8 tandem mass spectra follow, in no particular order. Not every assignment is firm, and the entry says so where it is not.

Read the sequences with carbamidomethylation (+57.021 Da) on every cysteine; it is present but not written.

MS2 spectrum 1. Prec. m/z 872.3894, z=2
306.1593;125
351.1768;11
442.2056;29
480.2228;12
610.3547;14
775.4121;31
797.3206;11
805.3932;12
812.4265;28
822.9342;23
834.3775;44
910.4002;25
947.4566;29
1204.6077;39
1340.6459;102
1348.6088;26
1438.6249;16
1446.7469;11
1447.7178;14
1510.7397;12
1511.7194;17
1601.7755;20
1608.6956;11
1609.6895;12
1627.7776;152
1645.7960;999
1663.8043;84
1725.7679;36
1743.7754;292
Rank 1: RSES[+79.9663]SGILPNTTDMR - 0.55; or RS[+79.9663]ESSGILPNTTDMR - 0.30
The peaks do not settle the modification site.
Measured neutral mass: 1742.764 Da
Explained peaks (first sequence):
306.1593  y2
442.2056  b4-H3PO4
797.3206  b7
812.4265  b8-H3PO4
834.3775  y7
910.4002  b8
947.4566  y8
1204.6077  y11
1340.6459  b13-H3PO4
1438.6249  b13
1743.7754  precursor

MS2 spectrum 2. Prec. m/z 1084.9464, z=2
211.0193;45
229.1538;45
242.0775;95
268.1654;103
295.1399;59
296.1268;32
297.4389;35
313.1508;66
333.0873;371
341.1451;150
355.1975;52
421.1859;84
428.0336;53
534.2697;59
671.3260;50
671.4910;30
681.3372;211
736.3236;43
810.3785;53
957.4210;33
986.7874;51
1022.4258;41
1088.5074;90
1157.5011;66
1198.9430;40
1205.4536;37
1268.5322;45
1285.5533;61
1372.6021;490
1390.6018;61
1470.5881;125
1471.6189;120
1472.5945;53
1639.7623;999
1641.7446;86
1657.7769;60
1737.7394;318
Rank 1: GDCVPAVSQS[+79.9663]MFEFLMDR - 0.98
Elemental formula: C89H138N23O32PS3 | Cleavages seen: 8 of 17 | Measured neutral mass: 2167.878 Da
Explained peaks:
268.1654  VPA internal
333.0873  b3
355.1975  PAVS internal
421.1859  y3
534.2697  y4
681.3372  y5
810.3785  y6
1088.5074  y8
1157.5011  y9-H3PO4
1285.5533  y10-H3PO4
1372.6021  y11-H3PO4
1470.5881  y11
1639.7623  y14-H3PO4
1737.7394  y14

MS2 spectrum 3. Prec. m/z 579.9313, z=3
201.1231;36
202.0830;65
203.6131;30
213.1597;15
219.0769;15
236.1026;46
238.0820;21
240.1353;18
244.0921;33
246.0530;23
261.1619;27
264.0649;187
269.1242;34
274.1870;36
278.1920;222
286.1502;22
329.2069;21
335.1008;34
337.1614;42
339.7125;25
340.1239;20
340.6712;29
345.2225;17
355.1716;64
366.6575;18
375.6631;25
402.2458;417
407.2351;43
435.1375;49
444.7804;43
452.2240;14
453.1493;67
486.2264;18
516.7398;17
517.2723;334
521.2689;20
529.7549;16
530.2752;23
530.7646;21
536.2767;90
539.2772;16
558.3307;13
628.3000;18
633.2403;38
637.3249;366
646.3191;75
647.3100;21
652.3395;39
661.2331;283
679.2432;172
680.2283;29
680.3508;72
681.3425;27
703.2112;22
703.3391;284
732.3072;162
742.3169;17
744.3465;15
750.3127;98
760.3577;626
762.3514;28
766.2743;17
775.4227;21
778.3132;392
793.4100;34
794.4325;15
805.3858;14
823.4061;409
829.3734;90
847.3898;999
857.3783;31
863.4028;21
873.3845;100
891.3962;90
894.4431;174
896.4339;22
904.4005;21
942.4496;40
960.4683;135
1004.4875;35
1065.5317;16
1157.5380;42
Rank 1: ERS[+79.9663]PEVLSGGEDGAVR - 0.99
Elemental formula: C67H113N22O30P | Cleavages seen: 12 of 15 | Measured neutral mass: 1736.772 Da
Explained peaks:
201.1231  LS internal
202.0830  SGG internal
213.1597  VL internal
244.0921  GGE internal
269.1242  b2-NH3
274.1870  y2
286.1502  b2
340.1239  b5 2+
340.6712  b6-H3PO4 2+
345.2225  y3
355.1716  b3-H3PO4
402.2458  y4
435.1375  b3-H2O
452.2240  b4-H3PO4
453.1493  b3
517.2723  y5
521.2689  y11-H2O 2+
530.2752  y11 2+
628.3000  y6-H2O
646.3191  y6
661.2331  b5-H2O
679.2432  b5
703.3391  y7
750.3127  a6
760.3577  y8
778.3132  b6
829.3734  y9-H2O
847.3898  y9
863.4028  a7
873.3845  b7-H2O
891.3962  b7
960.4683  y10

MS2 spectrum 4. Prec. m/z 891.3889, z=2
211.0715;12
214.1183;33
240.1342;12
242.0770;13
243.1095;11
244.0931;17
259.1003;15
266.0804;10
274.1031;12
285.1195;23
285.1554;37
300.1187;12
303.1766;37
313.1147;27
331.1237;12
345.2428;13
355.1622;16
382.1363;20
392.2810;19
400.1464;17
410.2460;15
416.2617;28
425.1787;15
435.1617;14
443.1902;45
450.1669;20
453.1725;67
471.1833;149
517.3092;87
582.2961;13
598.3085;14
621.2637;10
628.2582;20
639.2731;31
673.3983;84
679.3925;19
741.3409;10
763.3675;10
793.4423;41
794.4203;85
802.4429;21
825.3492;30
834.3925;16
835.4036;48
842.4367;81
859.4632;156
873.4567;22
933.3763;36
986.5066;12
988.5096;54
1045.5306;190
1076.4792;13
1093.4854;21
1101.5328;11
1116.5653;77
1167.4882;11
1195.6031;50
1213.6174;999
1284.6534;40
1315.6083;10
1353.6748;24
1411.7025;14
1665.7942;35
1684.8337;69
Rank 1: SADGS[+79.9663]APAGEGEGVTLQR - 0.99
Elemental formula: C68H113N22O32P | Cleavages seen: 13 of 17 | Measured neutral mass: 1780.763 Da
Explained peaks:
240.1342  APA internal
244.0931  ADG internal
274.1031  b3
303.1766  y2
313.1147  b4-H2O
331.1237  b4
355.1622  PAGE internal
400.1464  b5-H3PO4
416.2617  y3
471.1833  b6-H3PO4
517.3092  y4
598.3085  y12-H2O 2+
639.2731  b8-H3PO4
673.3983  y6
763.3675  y16-H3PO4 2+
802.4429  y7
842.4367  y8-NH3
859.4632  y8
988.5096  y9
1045.5306  y10
1116.5653  y11
1167.4882  b14-H3PO4
1195.6031  y12-H2O
1213.6174  y12
1284.6534  y13
1353.6748  y14-H3PO4

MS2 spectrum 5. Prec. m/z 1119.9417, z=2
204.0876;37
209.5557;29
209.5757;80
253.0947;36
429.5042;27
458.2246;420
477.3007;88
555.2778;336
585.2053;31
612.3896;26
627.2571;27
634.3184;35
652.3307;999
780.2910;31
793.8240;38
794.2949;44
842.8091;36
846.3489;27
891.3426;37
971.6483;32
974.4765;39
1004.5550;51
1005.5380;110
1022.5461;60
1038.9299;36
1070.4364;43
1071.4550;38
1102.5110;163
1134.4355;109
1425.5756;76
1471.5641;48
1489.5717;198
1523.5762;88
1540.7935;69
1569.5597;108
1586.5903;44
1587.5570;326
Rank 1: DHM[+15.9949]NASAQGHS[+79.9663]PEEPPPPSSA - 0.80; or DHM[+15.9949]NAS[+79.9663]AQGHSPEEPPPPSSA - 0.10
The peaks do not settle the modification site.
Measured neutral mass: 2237.869 Da
Explained peaks (first sequence):
253.0947  b2
458.2246  y5
555.2778  y6
585.2053  b5
634.3184  y7-H2O
652.3307  y7
793.8240  b15-H3PO4 2+
794.2949  b14 2+
842.8091  b15 2+
891.3426  b16 2+
1134.4355  b11-H3PO4
1489.5717  b14-H3PO4
1569.5597  b14-H2O
1587.5570  b14

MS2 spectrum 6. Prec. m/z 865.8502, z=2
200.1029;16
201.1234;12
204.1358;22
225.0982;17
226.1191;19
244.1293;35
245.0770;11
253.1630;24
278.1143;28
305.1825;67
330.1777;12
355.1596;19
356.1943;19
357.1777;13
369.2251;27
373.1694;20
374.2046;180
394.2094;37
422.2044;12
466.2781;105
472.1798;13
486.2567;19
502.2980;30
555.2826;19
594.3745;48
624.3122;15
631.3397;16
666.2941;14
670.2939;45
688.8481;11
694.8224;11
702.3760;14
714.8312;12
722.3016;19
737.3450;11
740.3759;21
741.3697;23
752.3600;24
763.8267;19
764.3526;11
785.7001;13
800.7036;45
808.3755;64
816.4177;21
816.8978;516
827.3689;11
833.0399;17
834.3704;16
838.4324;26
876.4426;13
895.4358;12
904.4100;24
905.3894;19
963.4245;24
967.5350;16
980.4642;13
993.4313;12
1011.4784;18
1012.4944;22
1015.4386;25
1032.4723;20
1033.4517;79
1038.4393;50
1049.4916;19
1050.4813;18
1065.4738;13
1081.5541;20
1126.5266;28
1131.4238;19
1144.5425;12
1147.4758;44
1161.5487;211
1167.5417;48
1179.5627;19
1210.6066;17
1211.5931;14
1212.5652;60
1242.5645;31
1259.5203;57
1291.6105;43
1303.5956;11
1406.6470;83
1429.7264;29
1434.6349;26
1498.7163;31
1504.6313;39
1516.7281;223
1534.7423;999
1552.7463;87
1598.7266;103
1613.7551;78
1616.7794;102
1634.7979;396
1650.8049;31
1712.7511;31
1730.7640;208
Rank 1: KDELS[+79.9663]DYAEKS[+79.9663]TGK - 0.95
Elemental formula: C66H109N17O33P2 | Cleavages seen: 8 of 13 | Measured neutral mass: 1729.686 Da
Explained peaks:
204.1358  y2
226.1191  b2-H2O
244.1293  b2
305.1825  y3
355.1596  b3-H2O
373.1694  b3
374.2046  y4-H3PO4
472.1798  y4
486.2567  b4
502.2980  y5-H3PO4
555.2826  b5-H3PO4
631.3397  y6-H3PO4
702.3760  y7-H3PO4
904.4100  b8-H3PO4
963.4245  y8
980.4642  y9-H3PO4
1033.4517  b9-H3PO4
1131.4238  b9
1147.4758  y10-H3PO4
1161.5487  b10-H3PO4
1259.5203  b10
1504.6313  y13-H3PO4

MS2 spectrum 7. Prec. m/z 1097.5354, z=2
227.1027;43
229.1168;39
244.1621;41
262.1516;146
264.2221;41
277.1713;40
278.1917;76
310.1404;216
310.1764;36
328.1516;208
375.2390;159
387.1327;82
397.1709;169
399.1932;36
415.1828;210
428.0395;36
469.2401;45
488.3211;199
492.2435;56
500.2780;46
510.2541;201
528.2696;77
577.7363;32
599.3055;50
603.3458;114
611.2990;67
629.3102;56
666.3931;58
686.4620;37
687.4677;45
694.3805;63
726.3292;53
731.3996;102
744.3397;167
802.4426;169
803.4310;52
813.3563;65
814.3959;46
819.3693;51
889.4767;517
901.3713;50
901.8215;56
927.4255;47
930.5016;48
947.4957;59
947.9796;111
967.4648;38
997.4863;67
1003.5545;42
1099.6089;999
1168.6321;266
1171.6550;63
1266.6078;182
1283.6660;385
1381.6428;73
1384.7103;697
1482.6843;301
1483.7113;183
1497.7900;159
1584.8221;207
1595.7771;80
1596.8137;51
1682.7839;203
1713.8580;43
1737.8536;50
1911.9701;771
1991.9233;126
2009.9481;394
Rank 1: AIPTESITDS[+79.9663]PISAQDLLSR - 0.99
Elemental formula: C90H153N24O37P | Cleavages seen: 14 of 19 | Measured neutral mass: 2193.056 Da
Explained peaks:
229.1168  DL internal
262.1516  y2
310.1404  PTE-H2O internal
328.1516  PTE internal
375.2390  y3
415.1828  PTES internal
488.3211  y4
528.2696  PTESI internal
599.3055  b6
603.3458  y5
694.3805  b7-H2O
731.3996  y6
802.4426  y7
889.4767  y8
997.4863  b10-H3PO4
1099.6089  y10
1168.6321  y11-H3PO4
1266.6078  y11
1283.6660  y12-H3PO4
1381.6428  y12
1384.7103  y13-H3PO4
1482.6843  y13
1497.7900  y14-H3PO4
1584.8221  y15-H3PO4
1595.7771  y14
1682.7839  y15
1713.8580  y16-H3PO4
1911.9701  y18-H3PO4
1991.9233  y18-H2O
2009.9481  y18

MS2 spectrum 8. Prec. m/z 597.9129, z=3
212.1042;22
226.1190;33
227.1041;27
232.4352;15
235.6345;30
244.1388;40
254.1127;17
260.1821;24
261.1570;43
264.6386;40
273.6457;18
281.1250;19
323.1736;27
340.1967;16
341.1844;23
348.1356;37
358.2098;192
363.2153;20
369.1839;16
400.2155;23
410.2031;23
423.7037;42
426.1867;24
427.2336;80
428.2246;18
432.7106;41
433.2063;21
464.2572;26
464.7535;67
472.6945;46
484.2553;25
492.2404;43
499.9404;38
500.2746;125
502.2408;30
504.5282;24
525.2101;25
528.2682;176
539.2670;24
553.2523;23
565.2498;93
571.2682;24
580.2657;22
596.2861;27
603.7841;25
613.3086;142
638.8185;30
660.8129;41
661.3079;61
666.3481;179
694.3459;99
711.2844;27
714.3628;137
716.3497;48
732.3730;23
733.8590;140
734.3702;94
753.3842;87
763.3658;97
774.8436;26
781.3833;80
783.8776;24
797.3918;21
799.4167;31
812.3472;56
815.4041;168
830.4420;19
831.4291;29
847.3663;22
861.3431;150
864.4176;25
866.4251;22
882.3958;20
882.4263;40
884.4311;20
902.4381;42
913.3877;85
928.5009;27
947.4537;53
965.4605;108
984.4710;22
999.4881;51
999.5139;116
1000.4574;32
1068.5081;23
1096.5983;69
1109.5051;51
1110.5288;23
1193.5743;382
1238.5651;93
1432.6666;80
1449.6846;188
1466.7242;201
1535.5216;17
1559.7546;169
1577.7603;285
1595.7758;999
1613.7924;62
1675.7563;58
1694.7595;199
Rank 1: SRFHS[+79.9663]PSTTWS[+79.9663]PNK - 0.99
Elemental formula: C72H108N22O28P2 | Cleavages seen: 9 of 13 | Measured neutral mass: 1790.717 Da
Explained peaks:
244.1388  b2
261.1570  y2
264.6386  b4 2+
340.1967  y3-H2O
341.1844  y3-NH3
348.1356  b5 2+
358.2098  y3
363.2153  a3
427.2336  y4-H3PO4
492.2404  b9-H3PO4 2+
500.2746  a4
525.2101  y4
528.2682  b4
565.2498  precursor-H3PO4 3+
613.3086  y5-H3PO4
694.3459  b6-H3PO4
711.2844  y5
714.3628  y6-H3PO4
781.3833  b7-H3PO4
812.3472  y6
815.4041  y7-H3PO4
861.3431  b7-H2O
882.4263  b8-H3PO4
902.4381  y8-H3PO4
913.3877  y7
999.4881  y9-H3PO4

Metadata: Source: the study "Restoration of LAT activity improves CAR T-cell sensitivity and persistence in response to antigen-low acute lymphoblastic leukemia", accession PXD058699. Biological source: Homo sapiens. Proteolysis was carried out with trypsin. The instrument used was Q Exactive HF-X. Processing: isotope clusters collapsed and converted to charge 1; other peaks left as measured.